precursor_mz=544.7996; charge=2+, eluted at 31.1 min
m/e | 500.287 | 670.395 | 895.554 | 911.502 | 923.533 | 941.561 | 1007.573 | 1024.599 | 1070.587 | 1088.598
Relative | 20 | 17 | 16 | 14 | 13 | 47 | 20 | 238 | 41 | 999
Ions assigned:
b4 500.287
b6 670.395
b8 923.533
Match: RLTEIGPRM[Oxidation] 90%
Bond coverage: 3 of 8
Neutral mass: 1087.585 Da

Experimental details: The sample was sourced from Homo sapiens. Recorded for this sample: run type: fraction series; strain: SK-N-MC expressing HLA-A*02:01; material: cells; health: Ewing sarcoma; treatment: untreated; extract: HLA class I peptides (bb7.2 immunoprecipitation); fraction: 8. Note that the peptides were measured with no protease digestion. Acquisition was done on Orbitrap Fusion.